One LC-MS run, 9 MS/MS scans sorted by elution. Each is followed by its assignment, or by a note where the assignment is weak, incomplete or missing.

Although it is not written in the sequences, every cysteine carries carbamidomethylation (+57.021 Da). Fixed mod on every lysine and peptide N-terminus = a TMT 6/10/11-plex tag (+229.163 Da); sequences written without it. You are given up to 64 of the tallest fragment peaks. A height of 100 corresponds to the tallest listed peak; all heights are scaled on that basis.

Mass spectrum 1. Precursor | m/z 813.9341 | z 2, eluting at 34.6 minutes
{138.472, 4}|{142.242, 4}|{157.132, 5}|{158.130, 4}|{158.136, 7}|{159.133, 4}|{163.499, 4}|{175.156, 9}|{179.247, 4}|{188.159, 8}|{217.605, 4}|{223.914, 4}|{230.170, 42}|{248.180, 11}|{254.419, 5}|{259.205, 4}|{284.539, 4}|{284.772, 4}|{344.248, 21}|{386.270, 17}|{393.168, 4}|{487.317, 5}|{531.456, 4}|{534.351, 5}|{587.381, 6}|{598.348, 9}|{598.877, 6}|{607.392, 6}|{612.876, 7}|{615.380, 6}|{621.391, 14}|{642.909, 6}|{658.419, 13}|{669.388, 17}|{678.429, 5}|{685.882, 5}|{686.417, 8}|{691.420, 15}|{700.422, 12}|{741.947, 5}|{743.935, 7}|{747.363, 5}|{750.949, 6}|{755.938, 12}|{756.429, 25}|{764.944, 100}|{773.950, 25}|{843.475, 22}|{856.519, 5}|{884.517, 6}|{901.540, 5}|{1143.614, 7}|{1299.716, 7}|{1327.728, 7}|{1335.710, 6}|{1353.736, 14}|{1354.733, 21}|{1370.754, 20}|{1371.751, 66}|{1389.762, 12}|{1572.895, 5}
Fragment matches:
- 386.27: b1
- 487.32: b2
- 615.38: b3
- 686.42: b4
- 884.52: b6
- 621.39: b7++
- 843.48: y6-H3PO4
- 1143.61: y9-H3PO4
- 598.35: b3-NH3
- 669.39: b4-NH3
- 612.88: b7-NH3++
- 691.42: b9-H3PO4++
- 587.38: a3
- 658.42: a4
- 856.52: a6
- 764.94: parent-H3PO4++
- 230.17: intact tag
Leading candidate: RTQAPTKAS[Phospho]E
P(correct): 99%
Bond coverage: 6 of 9
Source protein: Large ribosomal subunit protein eL29 (RPL29, P47914)

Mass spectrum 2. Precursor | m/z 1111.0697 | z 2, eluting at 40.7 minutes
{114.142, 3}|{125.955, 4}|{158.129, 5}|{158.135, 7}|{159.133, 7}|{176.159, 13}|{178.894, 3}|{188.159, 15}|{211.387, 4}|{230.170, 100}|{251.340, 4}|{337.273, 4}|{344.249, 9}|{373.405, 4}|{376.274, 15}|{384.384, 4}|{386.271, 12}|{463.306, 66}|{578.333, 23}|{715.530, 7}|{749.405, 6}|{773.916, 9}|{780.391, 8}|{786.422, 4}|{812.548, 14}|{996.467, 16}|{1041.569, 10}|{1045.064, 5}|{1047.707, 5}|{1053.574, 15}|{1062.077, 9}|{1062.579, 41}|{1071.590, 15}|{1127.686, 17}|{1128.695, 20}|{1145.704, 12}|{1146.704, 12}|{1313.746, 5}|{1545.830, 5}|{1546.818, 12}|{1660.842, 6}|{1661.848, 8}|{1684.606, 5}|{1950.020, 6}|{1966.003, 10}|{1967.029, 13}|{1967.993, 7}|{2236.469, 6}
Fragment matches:
- 376.27: y1
- 463.31: y2
- 578.33: y3
- 780.39: y5
- 996.47: y7
- 386.27: b1
- 812.55: b3-H3PO4
- 1127.69: b6-H3PO4
- 1545.83: b10-H3PO4
- 1660.84: b11-H3PO4
- 715.53: a2
- 1062.08: parent-H3PO4++
- 230.17: intact tag
- 1128.70: b6-H3PO4 isotope
- 1661.85: b11-H3PO4 isotope
Leading candidate: RKS[Phospho]LSDSESDDSK
P(correct): 70%
Close rivals: RKSLS[Phospho]DSESDDSK, probability 25%
The site of the modification is ambiguous.
Source protein: Chromobox protein homolog 3 (CBX3, Q13185)

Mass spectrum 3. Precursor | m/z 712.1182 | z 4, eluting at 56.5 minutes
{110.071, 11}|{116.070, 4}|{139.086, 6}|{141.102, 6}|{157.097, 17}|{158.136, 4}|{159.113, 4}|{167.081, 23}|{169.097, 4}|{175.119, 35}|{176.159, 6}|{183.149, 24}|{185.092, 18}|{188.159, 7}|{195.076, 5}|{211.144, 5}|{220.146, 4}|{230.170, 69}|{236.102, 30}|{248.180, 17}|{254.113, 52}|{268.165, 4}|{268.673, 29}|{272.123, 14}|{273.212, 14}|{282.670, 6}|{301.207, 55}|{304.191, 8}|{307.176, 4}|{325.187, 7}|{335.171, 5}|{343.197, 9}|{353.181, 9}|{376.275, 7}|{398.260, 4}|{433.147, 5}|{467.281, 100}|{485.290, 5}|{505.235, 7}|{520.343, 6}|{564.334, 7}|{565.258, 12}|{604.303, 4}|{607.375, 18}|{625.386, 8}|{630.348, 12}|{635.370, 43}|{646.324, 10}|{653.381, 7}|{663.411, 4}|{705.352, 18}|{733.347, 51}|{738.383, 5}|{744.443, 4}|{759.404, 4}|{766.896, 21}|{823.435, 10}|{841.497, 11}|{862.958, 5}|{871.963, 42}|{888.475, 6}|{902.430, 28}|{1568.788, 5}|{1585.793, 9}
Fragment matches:
- 175.12: y1
- 505.24: y4
- 604.30: y5
- 902.43: y8
- 630.35: y9++
- 738.38: y11++
- 766.90: y12++
- 823.44: y13++
- 871.96: y14++
- 301.21: b1
- 398.26: b2
- 565.26: b3
- 733.35: b5
- 862.96: y14-H2O++
- 467.28: b3-H3PO4
- 564.33: b4-H3PO4
- 635.37: b5-H3PO4
- 273.21: a1
- 705.35: a5
- 141.10: internal PA-CO
- 157.10: internal PS-CO
- 167.08: internal PS-H2O
- 169.10: internal PA
- 183.15: internal PL-CO
- 185.09: internal PS
- 211.14: internal PL
- 254.11: internal PSS-H2O
- 268.17: internal PLG
- 272.12: internal PSS
- 353.18: internal PAPS
- 433.15: internal PS[Phospho]PA
- 841.50: internal PLGSEK
- 230.17: intact tag
Leading candidate: APS[Phospho]PAPSSVPLGSEKPSNVSQDR
P(correct): 99%
Bond coverage: 13 of 22
Source protein: Ankyrin repeat domain-containing protein 17 (ANKRD17, O75179)

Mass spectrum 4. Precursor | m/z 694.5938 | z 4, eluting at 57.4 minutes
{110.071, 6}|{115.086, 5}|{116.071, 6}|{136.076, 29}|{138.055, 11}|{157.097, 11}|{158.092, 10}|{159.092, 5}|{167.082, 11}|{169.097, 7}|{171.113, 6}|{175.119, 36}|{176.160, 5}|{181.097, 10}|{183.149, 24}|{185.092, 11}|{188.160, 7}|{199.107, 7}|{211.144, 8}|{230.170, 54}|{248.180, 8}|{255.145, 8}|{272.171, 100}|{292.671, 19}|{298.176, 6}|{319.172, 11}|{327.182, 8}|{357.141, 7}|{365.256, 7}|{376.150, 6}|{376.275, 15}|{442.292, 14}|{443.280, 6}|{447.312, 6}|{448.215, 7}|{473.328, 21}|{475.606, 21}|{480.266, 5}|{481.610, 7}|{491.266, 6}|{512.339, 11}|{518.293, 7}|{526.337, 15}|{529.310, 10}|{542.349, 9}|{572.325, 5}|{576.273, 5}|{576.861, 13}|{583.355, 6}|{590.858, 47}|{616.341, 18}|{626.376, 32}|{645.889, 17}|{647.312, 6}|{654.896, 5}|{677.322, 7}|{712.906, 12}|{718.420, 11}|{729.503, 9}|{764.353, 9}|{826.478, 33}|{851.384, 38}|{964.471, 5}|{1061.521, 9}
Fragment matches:
- 175.12: y1
- 319.17: y3
- 448.22: y4
- 576.27: y5
- 677.32: y6
- 764.35: y7
- 851.38: y8
- 964.47: y9
- 1061.52: y10
- 158.09: y1-NH3
- 159.09: imm(W)
- 230.17: intact tag
Leading candidate: RM[Oxidation]DS[Phospho]LKWDQPISSTQESGR
P(correct): 98%
Bond coverage: 9 of 18
Source protein: Uncharacterized protein C6orf47 (C6orf47, O95873)

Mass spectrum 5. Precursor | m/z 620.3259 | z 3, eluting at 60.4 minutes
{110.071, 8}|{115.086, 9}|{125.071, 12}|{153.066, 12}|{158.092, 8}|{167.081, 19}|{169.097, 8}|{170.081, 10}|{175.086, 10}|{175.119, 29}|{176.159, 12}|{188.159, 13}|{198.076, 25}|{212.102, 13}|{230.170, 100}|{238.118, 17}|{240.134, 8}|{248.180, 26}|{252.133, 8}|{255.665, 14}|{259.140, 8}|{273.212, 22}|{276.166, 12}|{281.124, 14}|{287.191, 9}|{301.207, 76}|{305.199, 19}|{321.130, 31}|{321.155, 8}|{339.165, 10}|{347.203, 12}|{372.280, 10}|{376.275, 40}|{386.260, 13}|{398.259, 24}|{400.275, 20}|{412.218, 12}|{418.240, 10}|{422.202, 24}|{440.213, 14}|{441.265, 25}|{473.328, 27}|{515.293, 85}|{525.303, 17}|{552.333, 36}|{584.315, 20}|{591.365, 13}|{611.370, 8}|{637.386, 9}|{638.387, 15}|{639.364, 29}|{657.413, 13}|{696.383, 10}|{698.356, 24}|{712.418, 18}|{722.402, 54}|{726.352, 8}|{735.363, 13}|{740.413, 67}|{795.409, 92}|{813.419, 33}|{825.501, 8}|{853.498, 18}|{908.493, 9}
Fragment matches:
- 175.12: y1
- 276.17: y2
- 347.20: y3
- 418.24: y4
- 515.29: y5
- 301.21: b1
- 398.26: b2
- 552.33: b4
- 639.36: b5
- 740.41: b6
- 853.50: b7
- 158.09: y1-NH3
- 259.14: y2-NH3
- 584.32: y6-H3PO4
- 698.36: y7-H3PO4
- 795.41: y8-H3PO4
- 908.49: y9-H3PO4
- 722.40: b6-H2O
- 273.21: a1
- 611.37: a5
- 712.42: a6
- 825.50: a7
- 169.10: internal PA
- 212.10: internal PN
- 240.13: internal PAA
- 252.13: internal PPG
- 339.17: internal PPGS
- 440.21: internal PPGST
- 230.17: intact tag
Leading candidate: APPGSTLLPNS[Phospho]PAATR
P(correct): 99%
Bond coverage: 11 of 15
Source protein: 3'-5' exoribonuclease HELZ2 (HELZ2, Q9BYK8)

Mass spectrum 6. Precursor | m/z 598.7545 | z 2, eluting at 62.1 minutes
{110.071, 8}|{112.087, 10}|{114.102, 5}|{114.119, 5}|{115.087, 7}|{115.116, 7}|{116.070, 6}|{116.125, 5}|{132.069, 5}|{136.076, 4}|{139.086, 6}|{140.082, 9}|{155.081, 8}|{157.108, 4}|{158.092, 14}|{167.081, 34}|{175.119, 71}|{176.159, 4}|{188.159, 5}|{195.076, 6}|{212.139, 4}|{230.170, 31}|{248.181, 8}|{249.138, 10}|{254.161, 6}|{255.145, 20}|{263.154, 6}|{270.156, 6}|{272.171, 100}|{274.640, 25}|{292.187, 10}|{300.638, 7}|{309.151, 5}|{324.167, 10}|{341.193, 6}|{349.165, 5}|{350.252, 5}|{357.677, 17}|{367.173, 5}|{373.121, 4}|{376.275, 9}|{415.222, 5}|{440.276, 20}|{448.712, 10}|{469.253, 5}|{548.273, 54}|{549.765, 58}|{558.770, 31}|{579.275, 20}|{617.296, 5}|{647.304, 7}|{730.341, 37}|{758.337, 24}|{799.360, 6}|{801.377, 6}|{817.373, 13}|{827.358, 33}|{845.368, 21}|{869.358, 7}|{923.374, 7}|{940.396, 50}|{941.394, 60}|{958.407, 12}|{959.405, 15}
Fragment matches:
- 175.12: y1
- 272.17: y2
- 758.34: b4
- 157.11: y1-H2O
- 158.09: y1-NH3
- 254.16: y2-H2O
- 255.15: y2-NH3
- 341.19: y3-H3PO4
- 827.36: b5-H3PO4
- 730.34: a4
- 549.77: parent-H3PO4++
- 112.09: imm(R-NH3)
- 230.17: intact tag
Leading candidate: LS[Phospho]TM[Oxidation]S[Phospho]PR
P(correct): 55%
Close rivals: LST[Phospho]M[Oxidation]S[Phospho]PR, probability 40%
The site of the modification is ambiguous.
Source protein: MORC family CW-type zinc finger protein 4 (MORC4, Q8TE76)

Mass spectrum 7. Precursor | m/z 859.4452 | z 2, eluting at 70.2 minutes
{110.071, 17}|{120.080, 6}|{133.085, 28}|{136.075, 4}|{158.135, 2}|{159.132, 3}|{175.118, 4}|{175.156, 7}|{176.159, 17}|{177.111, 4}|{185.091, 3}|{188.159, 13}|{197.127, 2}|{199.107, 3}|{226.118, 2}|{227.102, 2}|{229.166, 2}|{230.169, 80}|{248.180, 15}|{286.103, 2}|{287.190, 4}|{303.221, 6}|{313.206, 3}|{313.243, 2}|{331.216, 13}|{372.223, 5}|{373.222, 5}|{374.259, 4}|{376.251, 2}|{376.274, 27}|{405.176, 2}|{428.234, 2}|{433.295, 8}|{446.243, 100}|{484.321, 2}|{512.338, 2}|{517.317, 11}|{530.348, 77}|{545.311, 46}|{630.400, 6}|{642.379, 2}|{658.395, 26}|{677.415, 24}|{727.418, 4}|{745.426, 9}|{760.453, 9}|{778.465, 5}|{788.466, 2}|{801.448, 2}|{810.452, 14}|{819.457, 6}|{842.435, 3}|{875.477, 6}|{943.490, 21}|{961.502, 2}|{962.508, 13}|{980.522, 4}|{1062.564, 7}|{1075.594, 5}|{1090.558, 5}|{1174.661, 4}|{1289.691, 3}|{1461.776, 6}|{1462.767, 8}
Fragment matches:
- 376.27: y1
- 433.30: y2
- 530.35: y3
- 677.42: y4
- 331.22: b1
- 446.24: b2
- 545.31: b3
- 658.40: b4
- 745.43: b5
- 512.34: y3-H2O
- 760.45: y5-H3PO4
- 875.48: y6-H3PO4
- 962.51: y7-H3PO4
- 1075.59: y8-H3PO4
- 1174.66: y9-H3PO4
- 1289.69: y10-H3PO4
- 428.23: b2-H2O
- 727.42: b5-H2O
- 842.44: b6-H2O
- 943.49: b7-H3PO4
- 1090.56: b8-H3PO4
- 303.22: a1
- 517.32: a3
- 630.40: a4
- 810.45: parent-H3PO4++
- 120.08: imm(F)
- 230.17: intact tag
Leading candidate: TDVISDT[Phospho]FPGK
P(correct): 95%
Bond coverage: 9 of 10
Source protein: Uncharacterized protein KIAA1671 (KIAA1671, Q9BY89)

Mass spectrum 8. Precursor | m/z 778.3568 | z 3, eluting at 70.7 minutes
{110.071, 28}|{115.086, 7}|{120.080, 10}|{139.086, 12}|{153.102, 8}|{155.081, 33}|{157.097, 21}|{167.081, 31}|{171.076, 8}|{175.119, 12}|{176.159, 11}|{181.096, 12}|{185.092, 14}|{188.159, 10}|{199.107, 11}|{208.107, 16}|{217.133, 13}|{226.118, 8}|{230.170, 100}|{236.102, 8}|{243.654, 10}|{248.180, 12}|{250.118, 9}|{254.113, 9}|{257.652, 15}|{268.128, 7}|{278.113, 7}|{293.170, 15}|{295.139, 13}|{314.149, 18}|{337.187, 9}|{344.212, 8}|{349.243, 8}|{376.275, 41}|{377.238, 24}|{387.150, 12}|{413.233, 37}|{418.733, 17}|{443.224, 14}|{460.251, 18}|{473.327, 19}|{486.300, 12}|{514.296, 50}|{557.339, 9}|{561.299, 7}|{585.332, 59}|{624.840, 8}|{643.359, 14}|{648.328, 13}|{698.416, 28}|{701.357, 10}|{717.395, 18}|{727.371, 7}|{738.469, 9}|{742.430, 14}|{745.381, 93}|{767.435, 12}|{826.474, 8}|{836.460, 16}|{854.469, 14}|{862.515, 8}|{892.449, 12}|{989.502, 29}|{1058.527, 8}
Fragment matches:
- 175.12: y1
- 460.25: y4
- 561.30: y5
- 648.33: y6
- 745.38: y7
- 892.45: y8
- 989.50: y9
- 377.24: b1
- 514.30: b2
- 257.65: b2++
- 585.33: b3
- 293.17: b3++
- 698.42: b4
- 443.22: y4-NH3
- 727.37: y7-H2O
- 1058.53: y10-H3PO4
- 767.44: b5-H2O
- 854.47: b6-H3PO4
- 349.24: a1
- 486.30: a2
- 557.34: a3
- 157.10: internal PS-CO
- 167.08: internal PS-H2O
- 181.10: internal TP-H2O
- 185.09: internal PS
- 199.11: internal TP
- 226.12: internal PQ
- 110.07: imm(H)
- 120.08: imm(F)
- 230.17: intact tag
Leading candidate: FHALSS[Phospho]PQS[Phospho]PFPSTPTSR
P(correct): 75%
Close rivals: FHALS[Phospho]SPQS[Phospho]PFPSTPTSR, probability 25%
The site of the modification is ambiguous.
Source protein: Signal-induced proliferation-associated 1-like protein 1 (SIPA1L1, O43166)

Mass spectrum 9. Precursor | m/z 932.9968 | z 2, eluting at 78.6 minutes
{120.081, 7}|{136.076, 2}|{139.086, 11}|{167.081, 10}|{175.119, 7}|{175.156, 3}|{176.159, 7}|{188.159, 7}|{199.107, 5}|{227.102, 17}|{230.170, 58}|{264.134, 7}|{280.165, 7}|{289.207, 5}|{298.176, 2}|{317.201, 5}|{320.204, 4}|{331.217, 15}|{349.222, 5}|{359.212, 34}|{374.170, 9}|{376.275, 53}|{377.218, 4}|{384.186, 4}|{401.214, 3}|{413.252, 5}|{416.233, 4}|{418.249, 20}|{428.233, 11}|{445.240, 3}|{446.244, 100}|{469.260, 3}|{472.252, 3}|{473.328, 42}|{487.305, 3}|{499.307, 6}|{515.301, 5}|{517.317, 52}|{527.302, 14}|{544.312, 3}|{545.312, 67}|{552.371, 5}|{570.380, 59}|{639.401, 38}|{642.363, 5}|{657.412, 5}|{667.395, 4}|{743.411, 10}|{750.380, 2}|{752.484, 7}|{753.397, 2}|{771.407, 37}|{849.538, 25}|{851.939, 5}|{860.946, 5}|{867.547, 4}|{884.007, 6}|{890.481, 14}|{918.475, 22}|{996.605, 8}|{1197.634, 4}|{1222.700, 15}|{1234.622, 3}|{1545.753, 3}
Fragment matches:
- 376.28: y1
- 473.33: y2
- 570.38: y3
- 359.21: b1
- 446.24: b2
- 545.31: b3
- 642.36: b4
- 771.41: b5
- 918.48: b6
- 552.37: y3-H2O
- 639.40: y4-H3PO4
- 752.48: y5-H3PO4
- 849.54: y6-H3PO4
- 996.61: y7-H3PO4
- 1222.70: y9-H3PO4
- 428.23: b2-H2O
- 527.30: b3-H2O
- 753.40: b5-H2O
- 1197.63: b9-H3PO4
- 331.22: a1
- 418.25: a2
- 517.32: a3
- 743.41: a5
- 890.48: a6
- 884.01: parent-H3PO4++
- 199.11: internal PE-CO
- 227.10: internal PE
- 374.17: internal PEF
- 120.08: imm(F)
- 230.17: intact tag
Leading candidate: ESVPEFPLS[Phospho]PPK
P(correct): 99%
Bond coverage: 9 of 11
Source protein: Stathmin (STMN1, P16949)

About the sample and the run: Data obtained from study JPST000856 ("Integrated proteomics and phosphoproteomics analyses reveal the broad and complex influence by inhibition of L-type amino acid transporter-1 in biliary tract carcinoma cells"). Species: Homo sapiens. Sample conditions: strain: KKU-100; material: biliary tract cancer cells; extract: IMAC phosphopeptide enrichment. Proteins were digested with trypsin. Instrument: Q Exactive.